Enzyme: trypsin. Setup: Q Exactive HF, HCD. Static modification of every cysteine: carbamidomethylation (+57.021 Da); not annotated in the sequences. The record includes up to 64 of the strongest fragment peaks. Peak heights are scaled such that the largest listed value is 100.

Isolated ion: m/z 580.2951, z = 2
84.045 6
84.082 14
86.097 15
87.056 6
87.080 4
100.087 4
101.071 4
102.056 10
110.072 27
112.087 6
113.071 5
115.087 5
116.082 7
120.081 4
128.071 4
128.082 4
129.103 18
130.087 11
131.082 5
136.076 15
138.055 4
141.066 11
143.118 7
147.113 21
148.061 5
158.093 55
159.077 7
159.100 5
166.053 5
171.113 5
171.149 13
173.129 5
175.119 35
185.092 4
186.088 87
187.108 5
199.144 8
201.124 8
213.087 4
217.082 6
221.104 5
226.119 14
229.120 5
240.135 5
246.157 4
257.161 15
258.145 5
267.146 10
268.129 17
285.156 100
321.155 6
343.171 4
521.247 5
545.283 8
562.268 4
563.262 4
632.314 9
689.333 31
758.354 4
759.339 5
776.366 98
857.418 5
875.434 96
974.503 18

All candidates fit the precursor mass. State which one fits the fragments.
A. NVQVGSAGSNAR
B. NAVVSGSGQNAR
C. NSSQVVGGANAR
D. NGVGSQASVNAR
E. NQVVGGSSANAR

Select B (NAVVSGSGQNAR). Looking at matched b and y ions, we get 2 for A, 10 for B, 3 for C, 2 for D and 2 for E.

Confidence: 99%
Peak labels: imm Q-NH3 = 84.05, a1 = 87.06, imm Q = 101.07, imm R-NH3 = 112.09, internal AV-CO = 143.12, a2 = 158.09, internal AV = 171.11, internal VV-CO = 171.15, y1 = 175.12, b2 = 186.09, internal VS = 187.11, internal VV = 199.14, y2 = 246.16, a3 = 257.16, b3-H2O = 267.15, b3-NH3 = 268.13, b3 = 285.16, y3-NH3 = 343.17, y5 = 545.28, y6 = 632.31, y7 = 689.33, y8-H2O = 758.35, y8-NH3 = 759.34, y8 = 776.37, y9-H2O = 857.42, y9 = 875.43, y10 = 974.50